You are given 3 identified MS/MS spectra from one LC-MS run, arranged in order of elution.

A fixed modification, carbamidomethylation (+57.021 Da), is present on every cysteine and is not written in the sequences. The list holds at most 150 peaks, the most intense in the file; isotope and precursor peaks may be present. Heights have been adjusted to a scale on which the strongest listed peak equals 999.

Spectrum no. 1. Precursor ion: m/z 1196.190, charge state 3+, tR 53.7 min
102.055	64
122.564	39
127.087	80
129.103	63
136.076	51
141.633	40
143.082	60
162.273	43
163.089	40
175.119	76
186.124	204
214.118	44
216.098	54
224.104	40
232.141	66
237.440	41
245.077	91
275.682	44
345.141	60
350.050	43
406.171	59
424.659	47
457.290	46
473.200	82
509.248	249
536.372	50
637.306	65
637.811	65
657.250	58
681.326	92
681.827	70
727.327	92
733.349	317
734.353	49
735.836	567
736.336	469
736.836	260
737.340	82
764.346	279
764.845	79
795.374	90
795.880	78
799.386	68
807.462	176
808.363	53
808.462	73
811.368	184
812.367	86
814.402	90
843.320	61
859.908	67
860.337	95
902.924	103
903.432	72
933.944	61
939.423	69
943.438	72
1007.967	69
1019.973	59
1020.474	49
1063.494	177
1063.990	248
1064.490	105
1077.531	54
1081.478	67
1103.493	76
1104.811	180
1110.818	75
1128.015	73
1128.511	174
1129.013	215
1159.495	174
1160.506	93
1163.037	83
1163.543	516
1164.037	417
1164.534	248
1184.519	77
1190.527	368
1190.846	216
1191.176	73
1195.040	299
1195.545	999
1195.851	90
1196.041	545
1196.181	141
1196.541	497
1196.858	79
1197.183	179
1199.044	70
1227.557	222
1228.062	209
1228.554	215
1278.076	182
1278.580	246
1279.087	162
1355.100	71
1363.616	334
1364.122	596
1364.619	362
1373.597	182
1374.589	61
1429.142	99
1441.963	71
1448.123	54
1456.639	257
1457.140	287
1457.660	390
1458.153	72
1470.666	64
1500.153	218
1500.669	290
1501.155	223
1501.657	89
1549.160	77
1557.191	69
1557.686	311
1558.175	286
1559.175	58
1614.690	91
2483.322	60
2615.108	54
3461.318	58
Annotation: 102.06 immonium E | 143.08 b(2) | 175.12 y(1) | 345.14 b(4) | 473.20 b(5) | 637.81 y(11)^2 | 657.25 b(7)-NH3 | 681.33 y(12)^2 | 681.83 y(12)^2 iso1 | 733.35 y(7) | 734.35 y(7) iso1 | 795.37 y(14)^2 | 795.88 y(14)^2 iso1 | 843.32 b(9)-NH3 | 860.34 b(9) | 902.92 y(16)^2 | 903.43 y(16)^2 iso1 | 1019.97 y(18)^2 | 1020.47 y(18)^2 iso1 | 1063.49 y(19)^2 | 1063.99 y(19)^2 iso1 | 1064.49 y(19)^2 iso2 | 1128.02 y(20)^2 | 1128.51 y(20)^2 iso1 | 1129.01 y(20)^2 iso2 | 1163.54 y(21)^2 | 1164.04 y(21)^2 iso1 | 1164.53 y(21)^2 iso2 | 1190.53 y(22)-NH3^2 | 1195.85 precursor^3 | 1196.18 precursor^3 iso1 | 1199.04 y(22)^2 | 1227.56 y(23)^2 | 1228.06 y(23)^2 iso1 | 1228.55 y(23)^2 iso2 | 1278.08 y(24)^2 | 1278.58 y(24)^2 iso1 | 1279.09 y(24)^2 iso2 | 1355.10 y(26)-NH3^2 | 1363.62 y(26)^2 | 1364.12 y(26)^2 iso1 | 1364.62 y(26)^2 iso2 | 1448.12 y(28)-NH3^2 | 1456.64 y(28)^2 | 1457.14 y(28)^2 iso1 | 1500.15 y(29)^2 | 1557.19 y(30)^2 | 1557.69 y(30)^2 iso1 | 1558.18 y(30)^2 iso2
ID: AADSQNSGEGNTGAAESSFSQEVSREQQPSSASER picked at isotope +1, strong
Modifications: none; Elemental formula: C140H221N47O64; Monoisotopic mass: 3584.5483 Da; Protein: Nucleoprotein TPR (TPR, P12270)

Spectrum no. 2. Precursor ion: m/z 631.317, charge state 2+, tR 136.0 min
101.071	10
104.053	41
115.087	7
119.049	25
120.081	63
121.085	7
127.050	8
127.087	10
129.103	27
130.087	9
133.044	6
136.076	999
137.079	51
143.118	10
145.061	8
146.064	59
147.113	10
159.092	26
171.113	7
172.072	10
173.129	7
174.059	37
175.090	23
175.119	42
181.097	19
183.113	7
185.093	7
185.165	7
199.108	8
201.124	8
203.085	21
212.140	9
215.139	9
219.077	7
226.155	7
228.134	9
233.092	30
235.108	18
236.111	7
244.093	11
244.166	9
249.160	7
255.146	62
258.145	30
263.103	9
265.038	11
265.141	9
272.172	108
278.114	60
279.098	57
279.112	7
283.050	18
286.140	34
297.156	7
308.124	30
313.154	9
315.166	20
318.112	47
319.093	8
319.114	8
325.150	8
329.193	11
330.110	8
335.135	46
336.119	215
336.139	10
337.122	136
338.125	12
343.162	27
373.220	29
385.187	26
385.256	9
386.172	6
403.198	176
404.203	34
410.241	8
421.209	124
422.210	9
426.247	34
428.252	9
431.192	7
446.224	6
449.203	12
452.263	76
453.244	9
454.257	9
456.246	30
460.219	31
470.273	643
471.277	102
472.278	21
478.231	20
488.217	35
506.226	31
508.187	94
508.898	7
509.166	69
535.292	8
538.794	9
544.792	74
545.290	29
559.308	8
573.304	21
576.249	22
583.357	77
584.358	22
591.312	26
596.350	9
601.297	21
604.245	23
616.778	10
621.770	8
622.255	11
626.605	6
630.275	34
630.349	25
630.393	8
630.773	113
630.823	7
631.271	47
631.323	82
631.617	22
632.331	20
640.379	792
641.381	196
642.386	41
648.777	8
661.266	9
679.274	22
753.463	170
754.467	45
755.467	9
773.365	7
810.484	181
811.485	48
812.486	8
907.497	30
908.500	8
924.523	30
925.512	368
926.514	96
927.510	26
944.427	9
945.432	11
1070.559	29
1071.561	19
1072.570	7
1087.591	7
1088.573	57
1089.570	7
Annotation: 104.05 immonium M | 136.08 immonium Y | 137.08 immonium Y iso1 | 143.12 internal GI-CO | 171.11 internal GI | 172.07 internal NG | 175.12 y(1) | 181.10 internal PT-H2O | 199.11 internal PT | 228.13 internal GIG | 255.15 y(2)-NH3 | 272.17 y(2) | 278.11 internal YN | 335.14 internal YNG | 336.14 internal YNG iso1 | 373.22 y(3) | 452.26 y(4)-H2O | 453.24 y(4)-NH3 | 454.26 y(9)-NH3^2 | 470.27 y(4) | 471.28 y(4) iso1 | 472.28 y(4) iso2 | 535.29 y(10)-H2O^2 | 583.36 y(5) | 584.36 y(5) iso1 | 631.32 precursor^2 | 640.38 y(6) | 641.38 y(6) iso1 | 642.39 y(6) iso2 | 753.46 y(7) | 754.47 y(7) iso1 | 755.47 y(7) iso2 | 810.48 y(8) | 811.49 y(8) iso1 | 812.49 y(8) iso2 | 907.50 y(9)-NH3 | 908.50 y(9)-NH3 iso1 | 924.52 y(9) | 1070.56 y(10)-NH3 | 1071.56 y(10)-NH3 iso1 | 1072.57 y(10)-NH3 iso2 | 1087.59 y(10)
ID: [Carbamyl]-MYNGIGLPTPR, strong
Modifications: carbamylation on the N-terminus; Elemental formula: C55H88N16O16S; Monoisotopic mass: 1260.6285 Da; Protein: Serine/arginine repetitive matrix protein 2 (SRRM2, Q9UQ35)

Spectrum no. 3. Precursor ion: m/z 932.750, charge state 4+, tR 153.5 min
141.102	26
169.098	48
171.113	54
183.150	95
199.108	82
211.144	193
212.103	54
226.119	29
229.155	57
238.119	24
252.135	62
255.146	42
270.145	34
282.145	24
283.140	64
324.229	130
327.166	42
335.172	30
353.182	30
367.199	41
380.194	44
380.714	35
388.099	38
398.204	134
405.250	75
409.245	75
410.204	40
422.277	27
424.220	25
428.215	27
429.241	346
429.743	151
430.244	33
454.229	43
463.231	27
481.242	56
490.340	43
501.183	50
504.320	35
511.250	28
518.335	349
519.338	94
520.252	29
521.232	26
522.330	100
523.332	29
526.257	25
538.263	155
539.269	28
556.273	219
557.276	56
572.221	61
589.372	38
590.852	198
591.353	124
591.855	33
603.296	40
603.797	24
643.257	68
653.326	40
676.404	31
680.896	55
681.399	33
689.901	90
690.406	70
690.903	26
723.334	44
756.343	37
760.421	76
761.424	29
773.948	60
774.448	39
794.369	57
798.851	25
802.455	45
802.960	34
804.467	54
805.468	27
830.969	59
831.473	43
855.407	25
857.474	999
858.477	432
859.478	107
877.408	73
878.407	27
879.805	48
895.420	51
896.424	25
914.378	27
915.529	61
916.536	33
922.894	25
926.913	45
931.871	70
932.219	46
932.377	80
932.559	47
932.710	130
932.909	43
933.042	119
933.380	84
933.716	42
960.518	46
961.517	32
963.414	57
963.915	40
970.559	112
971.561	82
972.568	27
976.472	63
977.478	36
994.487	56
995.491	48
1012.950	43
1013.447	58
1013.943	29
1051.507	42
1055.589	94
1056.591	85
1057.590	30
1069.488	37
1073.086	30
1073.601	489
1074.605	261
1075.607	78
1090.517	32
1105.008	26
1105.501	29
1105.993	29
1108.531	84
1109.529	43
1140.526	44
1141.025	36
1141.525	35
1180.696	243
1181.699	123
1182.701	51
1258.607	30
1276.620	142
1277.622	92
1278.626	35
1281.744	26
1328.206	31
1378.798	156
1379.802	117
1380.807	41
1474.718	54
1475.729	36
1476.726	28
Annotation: 141.10 internal PA-CO | 169.10 internal PA | 171.11 internal PT-CO | 183.15 internal PL-CO | 199.11 internal PT | 211.14 internal PL | 212.10 internal GGP | 226.12 internal QP | 229.16 y(2)-NH3 | 238.12 b(3)-H2O | 252.14 internal PAT-H2O | 270.15 internal PAT | 282.15 internal PPS | 283.14 internal GGPA | 324.23 internal PLL | 327.17 b(4) | 353.18 internal PPSA | 367.20 internal PAPT | 380.71 y(8)^2 | 398.20 internal PATQ | 405.25 internal PPPL | 409.25 internal PTPL | 410.20 b(5)-H2O | 424.22 internal TQPP | 428.22 b(5) | 429.24 y(9)^2 | 429.74 y(9)^2 iso1 | 430.24 y(9)^2 iso2 | 454.23 internal PPSAT | 511.25 internal PPSATG | 518.34 internal PPPLL | 519.34 internal PPPLL iso1 | 522.33 internal PTPLL | 523.33 internal PTPLL iso1 | 538.26 b(6)-H2O | 539.27 b(6)-H2O iso1 | 556.27 b(6) | 557.28 b(6) iso1 | 590.85 y(12)^2 | 591.35 y(12)^2 iso1 | 591.86 y(12)^2 iso2 | 653.33 b(7) | 680.90 y(14)-H2O^2 | 681.40 y(14)-H2O^2 iso1 | 689.90 y(14)^2 | 690.41 y(14)^2 iso1 | 690.90 y(14)^2 iso2 | 760.42 y(8) | 761.42 y(8) iso1 | 773.95 y(16)^2 | 774.45 y(16)^2 iso1 | 802.46 y(17)^2 | 802.96 y(17)^2 iso1 | 830.97 y(18)^2 | 831.47 y(18)^2 iso1 | 857.47 y(9) | 858.48 y(9) iso1 | 859.48 y(9) iso2 | 960.52 b(10) | 961.52 b(10) iso1 | 970.56 y(10) | 971.56 y(10) iso1 | 972.57 y(10) iso2 | 1055.59 b(11)-H2O | 1056.59 b(11)-H2O iso1 | 1057.59 b(11)-H2O iso2 | 1073.60 b(11) | 1074.61 b(11) iso1 | 1075.61 b(11) iso2 | 1180.70 y(12) | 1181.70 y(12) iso1 | 1182.70 y(12) iso2 | 1281.74 y(13) | 1378.80 y(14) | 1379.80 y(14) iso1 | 1380.81 y(14) iso2
ID: ASPATQPPPLLPPSATGPDATVGGPAPTPLLPPSATASVK picked at isotope +1, strong
Modifications: none; Elemental formula: C168H272N42O53; Monoisotopic mass: 3725.9880 Da; Protein: KH domain-containing, RNA-binding, signal transduction-associated protein 1 (KHDRBS1, Q07666)

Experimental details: The sample was obtained from Homo sapiens. The sample: strain: K562; material: nuclear fraction; extract: total protein; method: nanoLC-MS/MS Q Exactive Plus, data-dependent. Proteins were digested with trypsin. Dissociation method: HCD.